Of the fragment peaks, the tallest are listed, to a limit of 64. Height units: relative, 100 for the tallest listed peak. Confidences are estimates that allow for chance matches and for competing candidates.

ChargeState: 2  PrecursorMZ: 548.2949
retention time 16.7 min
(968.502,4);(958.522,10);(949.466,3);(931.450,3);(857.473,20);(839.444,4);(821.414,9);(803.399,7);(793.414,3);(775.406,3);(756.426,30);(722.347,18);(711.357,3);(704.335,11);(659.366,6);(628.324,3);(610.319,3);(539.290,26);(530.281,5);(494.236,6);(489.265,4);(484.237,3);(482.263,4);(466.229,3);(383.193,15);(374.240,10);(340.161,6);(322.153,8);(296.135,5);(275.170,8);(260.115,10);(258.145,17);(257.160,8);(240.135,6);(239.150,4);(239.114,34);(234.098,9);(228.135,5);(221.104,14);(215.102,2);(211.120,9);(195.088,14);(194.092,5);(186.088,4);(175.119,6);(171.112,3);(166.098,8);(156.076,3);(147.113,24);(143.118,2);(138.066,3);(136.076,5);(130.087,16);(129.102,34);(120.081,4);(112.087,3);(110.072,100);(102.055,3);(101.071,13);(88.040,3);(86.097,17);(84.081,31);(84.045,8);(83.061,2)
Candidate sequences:
* HTTPGLDVQK (0.99)
PTMs: none
Formula: C47H78N14O16
Calculated monoisotopic mass: 1094.5720 Da
Mass error: +2.9 ppm
Explained intensity: 82%
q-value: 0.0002
From protein: Glutamate synthase (NADPH), homotetrameric (gltA, B0MGB5)
Position in protein: 402-411
Measured neutral mass: 1094.575 Da
Residues whose order the peaks leave open: none
Labelled peaks:
110.072,imm H
239.114,b2
129.102,y1-H2O
84.081,imm K-NH3
756.426,y7
539.290,prec-H2O++
147.113,y1
857.473,y8
722.347,b7
86.097,imm L/I
258.145,y2-NH3
130.087,y1-NH3
383.193,int. PGLD
221.104,b2-H2O
101.071,imm Q
704.335,b7-H2O
374.240,y3
958.522,y9
211.120,a2
821.414,b8
275.170,y2
322.153,b3-H2O
257.160,y2-H2O
84.045,imm Q-NH3
803.399,b8-H2O
340.161,b3
494.236,b5
659.366,y6
228.135,int. VQ
489.265,y4
482.263,int. PGLDV
949.466,b9
610.319,int. PGLDVQ
171.112,int. GL
88.040,imm D
466.229,b9-H2O++
215.102,int. DV
143.118,int. GL-CO

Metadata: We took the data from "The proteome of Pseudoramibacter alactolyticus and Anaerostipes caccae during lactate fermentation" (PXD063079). Organisms in this study: Anaerostipes caccae and Pseudoramibacter alactolyticus. Proteomics of the chain-elongating bacteria Pseudoramibacter alactolyticus and Anaerostipes caccae grown on lactate with added acetate. For P. alactolyticus, the effect of leaving out acetate on the soluble proteome was also tested by comparing cultures grown on lactate with and without acetate. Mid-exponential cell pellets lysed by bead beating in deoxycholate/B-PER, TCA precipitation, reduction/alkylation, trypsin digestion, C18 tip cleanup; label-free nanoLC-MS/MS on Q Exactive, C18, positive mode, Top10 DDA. Experimental condition: material: cells; time: mid-exponential phase. Proteolytic enzyme: trypsin. These are HCD spectra acquired on Q Exactive.